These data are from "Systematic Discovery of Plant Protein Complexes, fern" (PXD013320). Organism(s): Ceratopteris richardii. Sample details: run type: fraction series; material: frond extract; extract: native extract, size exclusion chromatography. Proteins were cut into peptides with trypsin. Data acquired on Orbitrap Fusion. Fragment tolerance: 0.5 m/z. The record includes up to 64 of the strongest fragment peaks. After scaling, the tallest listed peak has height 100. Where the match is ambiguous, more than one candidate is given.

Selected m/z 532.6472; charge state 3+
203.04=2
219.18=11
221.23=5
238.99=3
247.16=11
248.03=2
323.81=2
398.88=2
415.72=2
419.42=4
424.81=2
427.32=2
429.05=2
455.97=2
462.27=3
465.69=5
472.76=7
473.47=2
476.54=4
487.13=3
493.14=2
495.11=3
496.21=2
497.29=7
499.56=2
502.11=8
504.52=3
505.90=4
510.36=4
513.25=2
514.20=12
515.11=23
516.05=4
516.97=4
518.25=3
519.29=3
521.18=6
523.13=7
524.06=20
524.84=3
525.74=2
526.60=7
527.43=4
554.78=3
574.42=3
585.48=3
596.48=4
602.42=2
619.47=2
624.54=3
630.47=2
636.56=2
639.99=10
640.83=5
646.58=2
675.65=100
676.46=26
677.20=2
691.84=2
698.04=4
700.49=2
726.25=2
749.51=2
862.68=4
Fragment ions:
585.48	y5
700.49	y6
639.99	y12^2+
675.65	y13^2+
247.16	b2
518.25	b5
219.18	a2
Leading candidate: FVASIAAVHDIILAR (0.99)
Modified residues: none
Precursor error: +0.2 ppm
Intensity explained: 35%
Bonds covered: 5 of 14
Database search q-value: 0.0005
From protein: Lipoxygenase (KP509_07G087700, A0A8T2UK21)
Residues: 770-784
Organism: Ceratopteris richardii